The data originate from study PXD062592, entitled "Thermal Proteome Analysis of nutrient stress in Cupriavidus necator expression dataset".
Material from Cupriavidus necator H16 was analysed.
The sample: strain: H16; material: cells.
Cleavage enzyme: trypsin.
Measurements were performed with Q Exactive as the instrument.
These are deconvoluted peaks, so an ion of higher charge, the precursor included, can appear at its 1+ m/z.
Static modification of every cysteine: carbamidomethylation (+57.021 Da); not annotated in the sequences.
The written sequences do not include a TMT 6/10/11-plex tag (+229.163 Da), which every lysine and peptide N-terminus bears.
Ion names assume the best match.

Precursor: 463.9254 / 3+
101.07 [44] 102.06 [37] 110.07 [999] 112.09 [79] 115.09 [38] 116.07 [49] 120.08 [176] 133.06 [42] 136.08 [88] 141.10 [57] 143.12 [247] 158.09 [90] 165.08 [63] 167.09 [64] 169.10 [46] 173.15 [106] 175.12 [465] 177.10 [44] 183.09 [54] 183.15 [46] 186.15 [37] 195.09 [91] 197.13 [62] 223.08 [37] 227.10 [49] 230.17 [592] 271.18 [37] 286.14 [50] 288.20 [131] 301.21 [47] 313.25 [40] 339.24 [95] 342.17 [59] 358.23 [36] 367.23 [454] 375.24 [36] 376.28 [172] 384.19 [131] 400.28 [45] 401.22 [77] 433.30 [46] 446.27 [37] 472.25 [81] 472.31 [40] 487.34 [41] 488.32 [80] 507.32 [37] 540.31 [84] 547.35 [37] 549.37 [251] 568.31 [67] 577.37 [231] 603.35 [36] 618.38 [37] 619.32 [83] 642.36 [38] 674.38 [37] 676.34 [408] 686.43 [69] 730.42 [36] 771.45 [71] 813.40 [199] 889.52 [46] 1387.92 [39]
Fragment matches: y1 (175.12), y3 (401.22), y4 (472.25), y5 (619.32), y6 (676.34), y7 (813.40), b1 (367.23), b3 (577.37), b5 (771.45), y1-NH3 (158.09), y3-NH3 (384.19), b2-H2O (446.27), a1 (339.24), a3 (549.37), int AP-CO (141.10), int HG-CO (167.09), int AP (169.10), int HG (195.09), int PE (227.10), imm(E) (102.06), imm(H) (110.07), imm(R-NH3) (112.09), imm(F) (120.08), whole tag (230.17)
Top candidate: HPLHGFAPER
Confidence: near certain
Modifications: only the fixed ones
Mass error: +2.0 ppm
Observed mass: 1388.754 Da
Order not shown by the fragments: P2-L3, P8-E9